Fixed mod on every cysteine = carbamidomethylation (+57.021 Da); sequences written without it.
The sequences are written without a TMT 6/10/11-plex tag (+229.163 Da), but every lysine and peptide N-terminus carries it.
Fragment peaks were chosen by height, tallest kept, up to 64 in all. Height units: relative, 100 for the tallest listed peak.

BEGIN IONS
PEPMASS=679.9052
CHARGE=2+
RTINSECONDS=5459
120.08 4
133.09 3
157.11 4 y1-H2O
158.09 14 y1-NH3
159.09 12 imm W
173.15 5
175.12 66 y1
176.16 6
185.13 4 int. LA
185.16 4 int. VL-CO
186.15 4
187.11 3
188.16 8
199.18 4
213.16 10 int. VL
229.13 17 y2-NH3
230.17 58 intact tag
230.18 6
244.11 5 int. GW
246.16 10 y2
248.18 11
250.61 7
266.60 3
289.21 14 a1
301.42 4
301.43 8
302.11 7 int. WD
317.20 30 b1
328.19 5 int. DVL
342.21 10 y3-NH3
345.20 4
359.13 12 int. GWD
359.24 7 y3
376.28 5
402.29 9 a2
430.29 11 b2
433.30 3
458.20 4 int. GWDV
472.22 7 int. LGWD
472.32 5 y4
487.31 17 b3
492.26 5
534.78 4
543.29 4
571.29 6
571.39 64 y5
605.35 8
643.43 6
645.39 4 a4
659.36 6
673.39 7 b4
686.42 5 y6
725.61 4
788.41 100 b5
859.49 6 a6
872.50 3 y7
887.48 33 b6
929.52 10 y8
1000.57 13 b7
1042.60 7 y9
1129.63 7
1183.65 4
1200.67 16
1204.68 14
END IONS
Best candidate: SLGWDVLLAR (confident, 99%)
Mods: only the fixed ones
Molecular formula: C60[13C]4H104N15[15N]O16
Precursor error: +2.8 ppm
Matched intensity: 78%
From protein: Serine/threonine-protein kinase N1 (Pkn1, P70268)
Residues: 880-889

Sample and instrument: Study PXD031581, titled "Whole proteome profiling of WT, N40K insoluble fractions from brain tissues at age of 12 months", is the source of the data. Sample species: Mus musculus. Recorded for this sample: run type: fraction series; material: hippocampus; time: 12 months of age; extract: RIPA-insoluble fraction (8 M urea, 2% SDS); tmt mix: wild type and N40K transgenic; fraction: 30. For digestion, trypsin was used. The spectra come from Q Exactive HF, and fragmentation was by HCD.